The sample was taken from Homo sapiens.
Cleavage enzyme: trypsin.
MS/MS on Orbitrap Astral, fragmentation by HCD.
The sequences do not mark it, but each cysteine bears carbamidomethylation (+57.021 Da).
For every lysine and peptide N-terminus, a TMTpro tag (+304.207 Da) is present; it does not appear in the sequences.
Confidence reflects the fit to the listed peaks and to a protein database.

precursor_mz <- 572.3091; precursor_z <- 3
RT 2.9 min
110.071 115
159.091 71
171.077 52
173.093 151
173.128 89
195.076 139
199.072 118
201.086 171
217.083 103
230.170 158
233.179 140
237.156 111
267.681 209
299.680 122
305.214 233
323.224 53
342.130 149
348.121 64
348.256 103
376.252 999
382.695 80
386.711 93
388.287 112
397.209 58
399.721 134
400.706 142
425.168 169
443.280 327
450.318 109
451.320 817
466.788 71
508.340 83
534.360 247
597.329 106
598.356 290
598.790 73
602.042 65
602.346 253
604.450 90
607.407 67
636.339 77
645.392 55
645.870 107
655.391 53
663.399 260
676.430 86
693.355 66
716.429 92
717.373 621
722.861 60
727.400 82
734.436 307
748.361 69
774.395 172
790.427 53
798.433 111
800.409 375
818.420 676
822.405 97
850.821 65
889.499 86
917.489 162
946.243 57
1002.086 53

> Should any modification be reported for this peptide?
Yes. Modification(s): oxidation on M9.

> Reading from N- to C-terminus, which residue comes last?
It is lysine (K).

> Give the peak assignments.
y1 +K = 451.320; y2 +M[Oxidation] = 598.356; y2++ = 299.680; y3 +E = 727.400; y4 +A = 798.433; y4++ = 399.721; b1 +A = 376.252; b3 +PE = 602.346; b4 +D = 717.373; b5 +T = 818.420; b6 +V = 917.489; y2-CH4SO = 534.360; y2-CH4SO++ = 267.681; y3-CH4SO = 663.399; y4-CH4SO = 734.436; b5-H2O = 800.409; a1 = 348.256; a5 = 790.427; a6 = 889.499; int(AE-CO) = 173.093; int(DT-H2O) = 199.072; int(AE) = 201.086; int(DT) = 217.083; int(PED) = 342.130; int(AEM[Oxidation]) = 348.121; tag ion = 305.214

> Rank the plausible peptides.
APEDTVAEM[Oxidation]K
Estimated probability: 99%

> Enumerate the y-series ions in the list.
y1, y2, y3 and y4.